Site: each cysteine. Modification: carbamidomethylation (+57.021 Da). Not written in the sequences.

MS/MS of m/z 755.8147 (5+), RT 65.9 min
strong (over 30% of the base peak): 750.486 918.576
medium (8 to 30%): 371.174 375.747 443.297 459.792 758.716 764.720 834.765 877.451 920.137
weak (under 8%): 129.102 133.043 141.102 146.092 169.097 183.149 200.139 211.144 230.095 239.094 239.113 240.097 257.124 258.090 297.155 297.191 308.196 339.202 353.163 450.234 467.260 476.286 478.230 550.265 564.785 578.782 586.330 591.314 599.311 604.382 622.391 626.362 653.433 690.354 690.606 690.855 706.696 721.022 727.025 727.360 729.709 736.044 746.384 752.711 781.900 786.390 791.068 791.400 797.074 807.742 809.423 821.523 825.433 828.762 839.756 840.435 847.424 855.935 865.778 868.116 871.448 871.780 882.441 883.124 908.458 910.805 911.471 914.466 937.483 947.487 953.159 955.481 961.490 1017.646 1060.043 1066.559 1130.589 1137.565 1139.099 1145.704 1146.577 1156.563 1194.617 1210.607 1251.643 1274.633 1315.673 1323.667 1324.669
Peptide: LPCPTAGLGPLREEAMKPGAASSPLQQVPAPPLPAKK, probability 0.90
PTMs: only the fixed ones; Cleavages seen: 17 of 36; Protein's organism: Homo sapiens; Order not fixed by the main ion series: L1-P2, P4-E14, P18-A21, P32-L33, P34-K37
Assignments: y1-H2O (129.102); imm C(cam) (133.043); internal-PA-CO (141.102); internal-PA (169.097); a2 (183.149); internal-AK (200.139); b2 (211.144); internal-PC-CO (230.095); internal-QQ (257.124); internal-PC (258.090); internal-PGAA (297.155); internal-PAK (297.191); internal-PPL (308.196); internal-PLQ (339.202); b3-H2O (353.163); b3 (371.174); y7++ (375.747); y4 (443.297); y9++ (459.792); internal-PLQQ (467.260); internal-PAPPL (476.286); internal-PPLPAK (604.382); y6 (653.433); b21+++ (706.696); b14++ (746.384); y7 (750.486); b23+++ (764.720); b15++ (781.900); b24+++ (797.074); y8 (821.523); b25+++ (834.765); b16++ (847.424); b26+++ (877.451); b17++ (911.471); y9 (918.576); b27+++ (920.137); b28+++ (953.159); y10 (1017.646); b23-H2O++ (1137.565); y11 (1145.704); b23++ (1146.577); b25++ (1251.643); b26++ (1315.673)

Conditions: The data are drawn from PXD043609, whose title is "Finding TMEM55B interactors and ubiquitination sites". The origin of the sample is Homo sapiens. Sample conditions: strain: U2OS; material: cells; genotype: overexpression of TMEM55B-GFP; extract: GFP immunoprecipitation, gel bands. Proteins were cut into peptides with trypsin. Which instrument and fragmentation? Orbitrap Fusion Lumos and HCD.